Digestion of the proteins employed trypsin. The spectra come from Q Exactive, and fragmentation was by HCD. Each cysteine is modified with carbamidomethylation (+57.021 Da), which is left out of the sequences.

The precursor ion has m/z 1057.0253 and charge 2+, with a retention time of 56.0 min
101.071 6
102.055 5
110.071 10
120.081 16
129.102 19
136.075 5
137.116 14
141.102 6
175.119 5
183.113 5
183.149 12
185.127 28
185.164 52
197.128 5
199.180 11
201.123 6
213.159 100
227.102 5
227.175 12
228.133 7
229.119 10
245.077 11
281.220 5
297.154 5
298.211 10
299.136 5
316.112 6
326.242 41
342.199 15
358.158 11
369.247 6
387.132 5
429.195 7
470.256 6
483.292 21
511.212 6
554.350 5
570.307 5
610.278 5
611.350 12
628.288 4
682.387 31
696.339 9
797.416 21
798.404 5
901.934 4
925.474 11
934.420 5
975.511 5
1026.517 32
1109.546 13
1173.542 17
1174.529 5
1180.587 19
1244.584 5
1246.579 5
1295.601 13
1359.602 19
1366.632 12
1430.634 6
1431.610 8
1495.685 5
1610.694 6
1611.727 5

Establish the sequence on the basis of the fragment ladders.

The precursor has m/z 1057.0253 and charge 2+, which gives a neutral mass of 2112.036 Da.

y series, C-terminal end first, starting from the mass of water plus a proton (19.018):
y1 185.127: +166.109 = R(+10.01)
y2 298.211: +113.084 = L/I
y3 369.247: +71.036 = A
y4 483.292: +114.045 = N
y5 611.350: +128.058 = Q
y6 682.387: +71.037 = A
y7 797.416: +115.029 = D
y8 925.474: +128.058 = Q
y9 1026.517: +101.043 = T
y10 1173.542: +147.025 = M(+15.99)
y11 1244.584: +71.042 = A
y12 1359.602: +115.018 = D
y13 1430.634: +71.032 = A
Last y -> MH+ (whole peptide): 682.41 = residues not identified by this step

The b series is read from the N-terminus and starts from a proton (1.007):
b2 213.159: +212.152 = a gap (could be L/I + V, in either order)
b3 326.242: +113.083 = L/I
b5 554.350: +228.108 = a gap (could be D + L/I, or E + V, or M + P, in either order)

Across the two ladders, b 554.350 to the complement of y 1430.634: 129.07 = E

So far the sequence reads <gap 212.152>L<gap 228.108>EADAM(+15.99)TQDAQNALR(+10.01), with masses in place of the unread parts. Any L could be I.

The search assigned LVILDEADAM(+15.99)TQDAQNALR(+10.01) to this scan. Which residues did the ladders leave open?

Gap 212.152 -> LV (212.152)
Gap 228.108 -> LD (228.111)
Its calculated mass is 2112.040 Da, and the precursor gives 2112.036.

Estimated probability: 0.99
Peak assignments: {"213.16": "b2", "185.16": "a2", "326.24": "b3", "1026.52": "y9", "682.39": "y6", "185.13": "y1", "797.42": "y7", "483.29": "y4", "1180.59": "y11-CH4SO", "1359.60": "y12", "1173.54": "y10", "342.20": "internal-ILD", "611.35": "y5", "227.18": "internal-IL", "925.47": "y8", "199.18": "internal-IL-CO", "245.08": "internal-DE", "358.16": "internal-LDE", "298.21": "y2", "229.12": "internal-LD", "429.20": "internal-LDEA", "316.11": "internal-DEA", "201.12": "internal-LD-CO", "101.07": "immonium Q", "369.25": "y3", "1430.63": "y13", "1244.58": "y11", "102.06": "immonium E", "554.35": "b5"}